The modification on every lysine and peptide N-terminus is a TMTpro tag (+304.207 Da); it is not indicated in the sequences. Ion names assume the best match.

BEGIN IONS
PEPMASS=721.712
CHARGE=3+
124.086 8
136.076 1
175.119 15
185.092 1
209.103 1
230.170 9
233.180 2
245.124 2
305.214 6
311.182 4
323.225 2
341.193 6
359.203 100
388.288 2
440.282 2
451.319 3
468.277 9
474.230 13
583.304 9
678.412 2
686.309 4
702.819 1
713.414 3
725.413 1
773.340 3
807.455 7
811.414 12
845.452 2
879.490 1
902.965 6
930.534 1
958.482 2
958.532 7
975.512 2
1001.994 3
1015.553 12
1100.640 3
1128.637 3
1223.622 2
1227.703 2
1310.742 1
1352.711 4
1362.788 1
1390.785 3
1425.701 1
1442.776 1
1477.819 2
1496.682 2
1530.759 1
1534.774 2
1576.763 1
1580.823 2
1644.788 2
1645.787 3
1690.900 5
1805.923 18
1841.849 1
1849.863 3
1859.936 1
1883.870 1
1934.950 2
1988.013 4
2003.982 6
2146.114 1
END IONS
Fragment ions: 175.119 (y1 +R), 359.203 (y3 +PS), 474.230 (y4 +D), 686.309 (y6 +PD), 773.340 (y7 +S), 1352.711 (y9 +FK), 1580.823 (y11 +LD), 468.277 (b1 +Y), 583.304 (b2 +D), 811.414 (b4 +LD), 958.482 (b5 +F), 1390.785 (b6 +K), 1477.819 (b7 +S), 845.452 (b9^2 +PD), 902.965 (b10^2 +D), 245.124 (y2-NH3), 341.193 (y3-H2O), 440.282 (a1), 1362.788 (a6), 185.092 (internal SP), 136.076 (imm(Y)), 305.214 (cleaved tag)
Putative peptide: YDLDFKSPDDPSR - almost certain
Bond coverage: 9 of 12
Protein's organism: Mus musculus
Residues the ladder does not order: L3-D4, P8-D9, P11-S12

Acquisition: Sample from Mus musculus. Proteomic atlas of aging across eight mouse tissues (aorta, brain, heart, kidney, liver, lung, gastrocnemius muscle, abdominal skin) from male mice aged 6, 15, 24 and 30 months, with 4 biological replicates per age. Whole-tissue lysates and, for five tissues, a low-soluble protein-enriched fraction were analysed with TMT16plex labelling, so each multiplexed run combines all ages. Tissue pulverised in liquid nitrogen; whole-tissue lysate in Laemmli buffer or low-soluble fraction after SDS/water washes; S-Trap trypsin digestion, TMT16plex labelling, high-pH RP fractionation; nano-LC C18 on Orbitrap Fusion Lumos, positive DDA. Sample conditions: strain: C57BL/6J; genotype: wild type; mixed in run: ages 6, 15, 24 and 30 months. Digested with trypsin. Source instrument: Orbitrap Fusion Lumos.